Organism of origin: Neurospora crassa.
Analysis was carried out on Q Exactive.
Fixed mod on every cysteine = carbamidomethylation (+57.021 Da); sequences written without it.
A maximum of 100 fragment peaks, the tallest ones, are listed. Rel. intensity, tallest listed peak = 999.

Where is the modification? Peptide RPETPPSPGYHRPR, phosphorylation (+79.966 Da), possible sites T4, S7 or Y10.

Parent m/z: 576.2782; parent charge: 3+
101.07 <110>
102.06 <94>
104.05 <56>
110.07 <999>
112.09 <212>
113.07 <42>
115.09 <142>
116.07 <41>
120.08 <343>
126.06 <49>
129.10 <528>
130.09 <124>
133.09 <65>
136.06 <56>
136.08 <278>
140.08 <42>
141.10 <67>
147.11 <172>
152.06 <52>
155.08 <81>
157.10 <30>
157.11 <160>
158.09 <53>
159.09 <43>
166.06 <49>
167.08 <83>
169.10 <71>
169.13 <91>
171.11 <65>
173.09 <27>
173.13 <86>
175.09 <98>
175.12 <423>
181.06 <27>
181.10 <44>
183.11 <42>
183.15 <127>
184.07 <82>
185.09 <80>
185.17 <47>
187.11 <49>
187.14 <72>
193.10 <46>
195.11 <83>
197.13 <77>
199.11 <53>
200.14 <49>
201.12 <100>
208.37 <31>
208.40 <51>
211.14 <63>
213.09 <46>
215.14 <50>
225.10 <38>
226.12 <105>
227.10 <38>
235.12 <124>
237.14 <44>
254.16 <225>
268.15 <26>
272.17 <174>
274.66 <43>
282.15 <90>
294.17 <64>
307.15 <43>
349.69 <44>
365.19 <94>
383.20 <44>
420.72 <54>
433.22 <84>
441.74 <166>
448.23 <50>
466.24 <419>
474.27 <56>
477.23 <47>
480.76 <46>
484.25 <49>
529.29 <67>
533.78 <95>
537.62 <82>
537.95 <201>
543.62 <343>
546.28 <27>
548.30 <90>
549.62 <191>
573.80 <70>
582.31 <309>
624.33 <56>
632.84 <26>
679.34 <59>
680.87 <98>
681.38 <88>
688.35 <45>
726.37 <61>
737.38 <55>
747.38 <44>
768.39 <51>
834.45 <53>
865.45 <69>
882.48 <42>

The ion evidence from y9++ at 533.78 and y10++ at 582.31 matches a modified T4 and not a modification on S7. Supporting ion data: y7++ at 441.74, y9++ at 533.78 and y10++ at 582.31. Fit: T4, not Y10. The site turns out to be T4: RPET[Phospho]PPSPGYHRPR.

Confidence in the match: 85%
Runners-up: RPETPPS[Phospho]PGYHRPR 10%
Fragment annotation for the leading candidate: 175.12 [y1], 272.17 [y2], 882.48 [y7], 441.74 [y7++], 533.78 [y9++], 582.31 [y10++], 254.16 [b2], 383.20 [b3], 157.11 [y1-H2O], 158.09 [y1-NH3], 548.30 [y4-NH3], 274.66 [y4-NH3++], 768.39 [y6-NH3], 865.45 [y7-NH3], 433.22 [y7-NH3++], 573.80 [y10-NH3++], 688.35 [y12-H3PO4++], 237.14 [b2-NH3], 365.19 [b3-H2O], 466.24 [b4-H3PO4], 747.38 [b7-H3PO4], 679.34 [b12-H3PO4++], 543.62 [precursor-H3PO4+++], 155.08 [internal PG], 157.10 [internal PS-CO], 167.08 [internal PS-H2O], 185.09 [internal PS], 195.11 [internal PP], 199.11 [internal PE-CO], 227.10 [internal PE], 282.15 [internal PPS], 102.06 [immonium E], 110.07 [immonium H], 112.09 [immonium R-NH3], 136.08 [immonium Y]